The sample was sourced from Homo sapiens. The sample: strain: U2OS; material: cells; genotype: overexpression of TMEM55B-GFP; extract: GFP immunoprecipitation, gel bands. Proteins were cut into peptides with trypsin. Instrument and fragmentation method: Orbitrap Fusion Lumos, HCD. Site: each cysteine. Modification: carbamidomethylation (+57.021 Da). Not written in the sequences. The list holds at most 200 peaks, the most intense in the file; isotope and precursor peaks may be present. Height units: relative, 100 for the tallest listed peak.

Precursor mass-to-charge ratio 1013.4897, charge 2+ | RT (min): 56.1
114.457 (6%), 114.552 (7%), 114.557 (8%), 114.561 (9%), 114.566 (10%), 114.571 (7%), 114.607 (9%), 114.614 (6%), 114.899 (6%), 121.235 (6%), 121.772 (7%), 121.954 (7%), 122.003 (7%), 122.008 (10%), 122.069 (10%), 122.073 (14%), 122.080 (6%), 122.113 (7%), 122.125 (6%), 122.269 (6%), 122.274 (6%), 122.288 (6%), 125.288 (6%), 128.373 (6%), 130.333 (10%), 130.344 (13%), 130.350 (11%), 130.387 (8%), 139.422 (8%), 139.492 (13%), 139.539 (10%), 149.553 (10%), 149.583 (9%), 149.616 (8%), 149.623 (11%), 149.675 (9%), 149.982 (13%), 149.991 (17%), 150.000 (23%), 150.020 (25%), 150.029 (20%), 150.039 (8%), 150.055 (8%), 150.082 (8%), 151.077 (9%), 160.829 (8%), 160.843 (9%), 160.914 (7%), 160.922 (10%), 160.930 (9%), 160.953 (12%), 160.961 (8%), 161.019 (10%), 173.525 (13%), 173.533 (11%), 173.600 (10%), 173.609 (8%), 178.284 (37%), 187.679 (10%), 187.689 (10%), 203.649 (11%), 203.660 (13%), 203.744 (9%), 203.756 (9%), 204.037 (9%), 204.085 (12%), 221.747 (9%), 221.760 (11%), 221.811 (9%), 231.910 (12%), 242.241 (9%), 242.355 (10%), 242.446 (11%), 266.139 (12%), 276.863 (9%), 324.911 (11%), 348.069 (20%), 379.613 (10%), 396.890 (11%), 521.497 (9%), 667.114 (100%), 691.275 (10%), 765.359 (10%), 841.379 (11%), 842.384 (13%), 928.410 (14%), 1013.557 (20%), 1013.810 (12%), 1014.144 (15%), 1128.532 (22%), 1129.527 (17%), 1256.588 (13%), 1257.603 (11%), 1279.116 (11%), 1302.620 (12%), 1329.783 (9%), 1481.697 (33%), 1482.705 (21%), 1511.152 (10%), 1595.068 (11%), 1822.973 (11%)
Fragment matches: 841.379 = y6+; 928.410 = y7+ +S; 1128.532 = y9+ +SL; 1256.588 = y10+ +Q; 1481.697 = y12+ +PQ; 1129.527 = y9+ M+1; 1482.705 = y12+ M+1
Candidates:
1. ILASCPQQSLSPENYYR, good, 90%
Modifications: only the fixed ones
Elemental formula: C88H136N24O29S
Theoretical neutral mass: 2024.9626 Da
Backbone bonds with an ion: 5 of 16
Source protein: Transport and Golgi organization protein 6 homolog (TANGO6, Q9C0B7)
Residues: 356-372
Observed mass: 2024.965 Da
Order not shown by the fragments: I1-C5, P6-Q7, S9-L10, P12-R17